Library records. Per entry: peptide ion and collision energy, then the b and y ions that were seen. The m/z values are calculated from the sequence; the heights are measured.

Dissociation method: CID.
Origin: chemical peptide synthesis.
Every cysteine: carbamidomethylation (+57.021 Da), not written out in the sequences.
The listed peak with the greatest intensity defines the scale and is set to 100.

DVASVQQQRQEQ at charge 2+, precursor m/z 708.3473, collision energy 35
215.103 3 b2
276.119 2 y2
286.140 5 b3
373.172 5 b4
404.178 4 y3
472.240 6 b5
506.762 1 b9++
522.265 1 y8++
560.279 20 y4
565.781 13 y9++
570.791 14 b10++
600.299 9 b6
601.300 27 y10++
635.313 100 b11++
650.834 8 y11++
688.337 13 y5
728.357 9 b7
816.396 15 y6
856.416 17 b8
944.454 21 y7
1012.517 18 b9
1043.523 4 y8
1130.555 6 y9
1140.576 12 b10
1201.592 1 y10
1269.618 8 b11
1300.660 1 y11

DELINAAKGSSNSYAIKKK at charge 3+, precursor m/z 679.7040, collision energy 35
202.155 1 y3++
245.077 15 b2
275.208 2 y2
294.216 1 y5++
358.161 20 b3
375.747 1 y6++
403.303 2 y3
419.263 1 y7++
428.232 1 b8++
456.743 1 b9++
471.245 5 b4
476.285 1 y8++
500.259 1 b10++
516.387 4 y4
519.801 1 y9++
563.317 1 y10++
585.288 1 b5
587.424 8 y5
591.828 10 y11++
600.796 1 b12++
644.312 4 b13++
655.875 3 y12++
656.325 7 b6
691.394 7 y13++
725.844 1 b14++
726.912 9 y14++
727.362 12 b7
750.487 5 y6
761.363 2 b15++
783.934 100 y15++
837.519 3 y7
840.476 73 y16++
855.457 1 b8
881.952 1 b17++
897.018 43 y17++
912.479 1 b9
946.000 26 b18++
951.562 2 y8
961.539 1 y18++
999.511 1 b10
1038.594 1 y9
1086.543 1 b11
1125.626 1 y10
1182.648 3 y11
1200.585 1 b12
1287.618 1 b13
1310.743 1 y12
1381.780 1 y13
1450.681 1 b14
1452.817 1 y14
1521.718 1 b15
1634.802 1 b16
1762.897 1 b17

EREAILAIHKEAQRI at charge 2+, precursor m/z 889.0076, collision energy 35
286.151 1 b2
288.203 1 y2
415.194 4 b3
416.262 1 y3
441.251 1 y7++
486.231 2 b4
487.299 12 y4
581.341 2 b10++
599.315 3 b5
616.341 6 y5
645.862 3 b11++
646.396 3 y11++
681.380 2 b12++
712.399 5 b6
744.436 6 y6
745.410 3 b13++
746.436 2 y13++
783.436 6 b7
823.460 92 b14++
824.486 100 y14++
881.495 24 y7
896.520 4 b8
994.579 8 y8
1033.579 5 b9
1065.616 13 y9
1161.674 12 b10
1178.700 9 y10
1290.716 16 b11
1291.784 7 y11
1361.754 1 b12
1362.822 9 y12
1489.812 2 b13
1491.864 10 y13

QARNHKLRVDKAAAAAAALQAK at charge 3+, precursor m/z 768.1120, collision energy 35
218.150 2 y2
230.150 1 y4++
301.187 1 y6++
346.208 3 y3
356.204 3 b3
368.204 1 b6++
372.224 1 y8++
424.746 2 b7++
443.261 1 y10++
459.293 5 y4
470.247 1 b4
502.797 3 b8++
530.330 4 y5
552.331 6 b9++
601.367 45 y6
607.306 3 b5
609.844 100 b10++
672.404 9 y7
673.892 8 b11++
709.410 7 b12++
727.926 5 y15++
743.441 7 y8
744.929 14 b13++
780.448 15 b14++
784.468 1 y16++
814.478 4 y9
815.966 19 b15++
848.485 5 b7
848.515 5 y17++
851.485 21 b16++
885.515 5 y10
887.003 23 b17++
917.044 2 y18++
922.522 25 b18++
956.552 14 y11
974.066 7 y19++
979.064 57 b19++
1004.586 1 b8
1043.093 52 b20++
1052.117 1 y20++
1078.612 29 b21++
1084.647 49 y12
1087.635 8 y21++
1103.654 1 b9
1199.674 2 y13
1218.681 5 b10
1298.743 2 y14
1346.776 1 b11
1417.813 1 b12
1454.844 1 y15
1567.928 2 y16

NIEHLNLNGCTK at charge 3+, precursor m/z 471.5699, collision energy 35
147.113 1 y1
204.599 1 y3++
228.134 11 b2
233.110 1 y4++
247.622 1 b4++
248.160 1 y2
290.131 2 y5++
304.164 1 b5++
346.673 4 y6++
357.177 1 b3
361.185 3 b6++
403.695 4 y7++
408.191 1 y3
417.727 5 b7++
460.237 45 y8++
465.213 13 y4
494.236 2 b4
503.259 1 b9++
528.766 2 y9++
579.255 13 y5
593.288 100 y10++
607.320 1 b5
633.798 1 b11++
649.830 4 y11++
692.340 3 y6
721.363 4 b6
806.383 1 y7
834.447 1 b7
919.467 1 y8
948.490 1 b8
1005.511 1 b9